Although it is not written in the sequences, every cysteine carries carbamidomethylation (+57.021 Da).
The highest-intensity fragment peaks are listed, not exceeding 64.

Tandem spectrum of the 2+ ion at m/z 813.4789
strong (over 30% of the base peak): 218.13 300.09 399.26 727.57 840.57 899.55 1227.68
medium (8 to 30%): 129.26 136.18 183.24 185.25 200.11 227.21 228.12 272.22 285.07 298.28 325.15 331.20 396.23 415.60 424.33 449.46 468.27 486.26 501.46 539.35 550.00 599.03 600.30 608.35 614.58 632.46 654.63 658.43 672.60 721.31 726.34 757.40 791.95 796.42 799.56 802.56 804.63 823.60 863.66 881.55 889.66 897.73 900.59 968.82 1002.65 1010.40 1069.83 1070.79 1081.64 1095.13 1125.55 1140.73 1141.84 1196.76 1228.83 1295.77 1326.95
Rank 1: [Formyl]-SALVSATKLPEAVIAK
Confidence: 85%
Molecular formula: C73H128N18O23
Mass error: +2.0 ppm
Cleavages seen: 11 of 15
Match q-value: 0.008
Protein: Putative aliphatic sulfonates-binding protein (TK0001_6185, A0A2N9AZJ0)
Position in protein: 252-267
Species: Methylorubrum extorquens
Observed mass: 1624.943 Da
Peak identities:
300.09: b3
1227.68: y12
727.57: y7
399.26: b4
218.13: y2
840.57: y8
899.55: b9
1196.76: b12
614.58: y12++
539.35: b6-H2O
1228.83: y12 isotope
1069.83: y10
272.22: a3
804.63: parent-H2O++
1326.95: y13
486.26: b5
468.27: b5-H2O
501.46: y5
200.11: y2-H2O
331.20: y3
1295.77: b13
968.82: y9
1140.73: y11
900.59: b9 isotope
881.55: b9-H2O
1070.79: y10 isotope
658.43: b7
1125.55: b11
823.60: y8-NH3
1141.84: y11 isotope
599.03: b12++

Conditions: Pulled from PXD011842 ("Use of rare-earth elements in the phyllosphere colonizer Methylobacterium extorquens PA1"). Organism of origin: Methylorubrum extorquens PA1. Conditions of this sample: strain: PA1; material: bacterial cells. The enzyme used for digestion was trypsin. The instrument in this experiment was Orbitrap Fusion; ions were fragmented by HCD. Low-resolution MS/MS; allow 0.5 m/z on fragment masses.